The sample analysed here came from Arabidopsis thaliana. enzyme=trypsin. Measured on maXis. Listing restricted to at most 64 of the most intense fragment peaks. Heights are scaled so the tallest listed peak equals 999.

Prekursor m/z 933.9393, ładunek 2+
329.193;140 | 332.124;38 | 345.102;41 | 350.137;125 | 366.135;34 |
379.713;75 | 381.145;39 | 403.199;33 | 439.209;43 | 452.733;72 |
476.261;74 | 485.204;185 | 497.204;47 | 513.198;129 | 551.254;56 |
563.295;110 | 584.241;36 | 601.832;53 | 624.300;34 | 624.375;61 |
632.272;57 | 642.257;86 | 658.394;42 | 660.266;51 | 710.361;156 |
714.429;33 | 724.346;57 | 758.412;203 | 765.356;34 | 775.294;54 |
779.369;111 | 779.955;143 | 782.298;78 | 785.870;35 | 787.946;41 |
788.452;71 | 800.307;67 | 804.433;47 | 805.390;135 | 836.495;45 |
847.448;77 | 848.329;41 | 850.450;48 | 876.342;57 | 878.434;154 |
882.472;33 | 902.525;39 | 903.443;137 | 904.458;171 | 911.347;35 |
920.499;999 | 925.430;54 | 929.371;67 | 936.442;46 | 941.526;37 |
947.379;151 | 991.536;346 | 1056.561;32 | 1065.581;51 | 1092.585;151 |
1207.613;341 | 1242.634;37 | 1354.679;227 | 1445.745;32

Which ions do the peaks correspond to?
329.193 (y3 +PGR), 476.261 (y4 +F), 563.295 (y5 +S), 710.361 (y6 +F), 920.499 (y8 +PI), 991.536 (y9 +A), 1092.585 (y10 +T), 1207.613 (y11 +D), 1354.679 (y12 +F), 350.137 (b3 +FSD), 513.198 (b4 +Y), 660.266 (b5 +F), 775.294 (b6 +D), 876.342 (b7 +T), 947.379 (b8 +A), 332.124 (b3-H2O), 642.257 (b5-H2O), 929.371 (b8-H2O), 485.204 (a4), 632.272 (a5), 925.430 (precursor-NH3^2)

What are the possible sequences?
FSDYFDTAPIFSFPGR [confident, 99%]

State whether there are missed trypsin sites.
Missed sites: 0.

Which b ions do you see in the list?
b3, b4, b5, b6, b7 and b8.

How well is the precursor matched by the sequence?
Theoretical m/z 933.9385; mass error +0.9 ppm.

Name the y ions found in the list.
y3, y4, y5, y6, y8, y9, y10, y11 and y12.